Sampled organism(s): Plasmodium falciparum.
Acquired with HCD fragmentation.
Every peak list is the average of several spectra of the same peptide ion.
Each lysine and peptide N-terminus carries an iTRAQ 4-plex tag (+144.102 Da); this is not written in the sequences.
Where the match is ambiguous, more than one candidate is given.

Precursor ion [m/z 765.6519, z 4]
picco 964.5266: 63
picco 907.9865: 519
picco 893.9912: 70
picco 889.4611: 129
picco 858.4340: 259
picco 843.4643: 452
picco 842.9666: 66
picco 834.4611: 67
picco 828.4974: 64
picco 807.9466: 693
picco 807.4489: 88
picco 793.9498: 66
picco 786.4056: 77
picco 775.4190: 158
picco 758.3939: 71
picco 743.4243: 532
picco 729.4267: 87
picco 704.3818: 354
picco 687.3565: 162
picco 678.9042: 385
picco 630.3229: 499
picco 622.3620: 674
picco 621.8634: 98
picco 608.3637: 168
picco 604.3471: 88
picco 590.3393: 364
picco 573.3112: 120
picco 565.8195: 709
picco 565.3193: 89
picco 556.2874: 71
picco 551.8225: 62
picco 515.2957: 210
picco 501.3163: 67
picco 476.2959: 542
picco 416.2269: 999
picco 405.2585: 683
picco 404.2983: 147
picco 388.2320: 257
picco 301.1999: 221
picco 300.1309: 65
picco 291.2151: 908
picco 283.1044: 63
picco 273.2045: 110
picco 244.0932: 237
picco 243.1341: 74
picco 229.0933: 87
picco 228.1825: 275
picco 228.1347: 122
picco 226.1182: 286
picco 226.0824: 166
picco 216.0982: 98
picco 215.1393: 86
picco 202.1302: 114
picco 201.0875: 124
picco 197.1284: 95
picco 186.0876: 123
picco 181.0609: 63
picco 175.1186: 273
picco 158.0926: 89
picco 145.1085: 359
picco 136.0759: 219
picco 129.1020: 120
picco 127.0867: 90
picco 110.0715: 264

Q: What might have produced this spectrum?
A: GVDVDLDKILEEAEINENANNANK (99%)

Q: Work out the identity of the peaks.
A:
145.1085,intact tag
158.0926,internal NA-CO
186.0876,internal NA
201.0875,internal EA
202.1302,b1
215.1393,internal LE-CO
216.0982,internal NE-CO
226.0824,internal NE-H2O
228.1347,internal IN
229.0933,internal NN
243.1341,internal LE
244.0932,internal NE
273.2045,a2
291.2151,y1
300.1309,internal NAN
301.1999,b2
388.2320,a3
405.2585,y2
416.2269,b3
476.2959,y3
501.3163,internal LDK
515.2957,b4
565.8195,b8 2+
573.3112,y4-NH3
590.3393,y4
622.3620,b9 2+
630.3229,b5
678.9042,b10 2+
687.3565,y5-NH3
704.3818,y5
758.3939,y6-NH3
775.4190,y6
807.9466,b12 2+
834.4611,b13-H2O 2+
843.4643,b13 2+
858.4340,b7
889.4611,y7
907.9865,b14 2+
964.5266,b15 2+

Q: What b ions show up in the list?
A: b1, b2, b3, b4, b5, b7, b8, b9, b10, b12, b13, b14 and b15.